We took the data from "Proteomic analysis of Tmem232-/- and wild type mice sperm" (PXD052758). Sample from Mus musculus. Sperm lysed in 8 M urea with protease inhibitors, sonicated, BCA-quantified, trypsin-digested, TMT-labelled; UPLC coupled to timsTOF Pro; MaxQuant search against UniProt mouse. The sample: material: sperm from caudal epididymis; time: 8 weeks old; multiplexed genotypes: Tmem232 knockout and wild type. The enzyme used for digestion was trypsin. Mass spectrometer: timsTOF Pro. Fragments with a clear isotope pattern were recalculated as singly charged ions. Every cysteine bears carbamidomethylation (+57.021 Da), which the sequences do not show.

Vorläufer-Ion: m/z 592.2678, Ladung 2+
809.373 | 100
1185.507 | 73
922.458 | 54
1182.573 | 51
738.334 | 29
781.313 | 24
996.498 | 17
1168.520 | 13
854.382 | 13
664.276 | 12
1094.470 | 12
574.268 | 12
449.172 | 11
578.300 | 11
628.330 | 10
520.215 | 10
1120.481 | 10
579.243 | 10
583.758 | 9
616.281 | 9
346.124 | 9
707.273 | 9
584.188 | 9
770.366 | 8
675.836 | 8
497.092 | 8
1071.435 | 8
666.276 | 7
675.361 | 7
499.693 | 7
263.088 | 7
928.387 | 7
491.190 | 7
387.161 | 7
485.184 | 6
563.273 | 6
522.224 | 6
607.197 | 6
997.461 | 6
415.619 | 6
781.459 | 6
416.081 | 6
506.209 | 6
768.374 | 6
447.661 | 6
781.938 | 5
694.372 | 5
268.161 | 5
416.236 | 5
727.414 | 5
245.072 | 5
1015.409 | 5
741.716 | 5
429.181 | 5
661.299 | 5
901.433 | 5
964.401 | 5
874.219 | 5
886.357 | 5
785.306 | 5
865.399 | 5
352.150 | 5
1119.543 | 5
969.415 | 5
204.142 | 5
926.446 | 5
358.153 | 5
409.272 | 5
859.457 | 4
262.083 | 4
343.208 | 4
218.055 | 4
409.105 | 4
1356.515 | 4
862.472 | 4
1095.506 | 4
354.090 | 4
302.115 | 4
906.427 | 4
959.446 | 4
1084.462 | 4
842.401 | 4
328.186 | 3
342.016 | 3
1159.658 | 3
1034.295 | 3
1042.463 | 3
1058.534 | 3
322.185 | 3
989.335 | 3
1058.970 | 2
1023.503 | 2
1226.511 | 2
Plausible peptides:
1. CTLACQQFR [99%]
Modified residues: only the fixed ones; Monoisotopic mass: 1182.5274 Da; Mass error: -5.4 ppm; Matched intensity: 25%; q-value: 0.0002; Taxon: Mus musculus
Assignments: 322.185 = y_2, 578.300 = y_4, 738.334 = y_5, 809.373 = y_6, 922.458 = y_7, 1023.503 = y_8, 262.083 = b_2, 583.758 = p-NH3++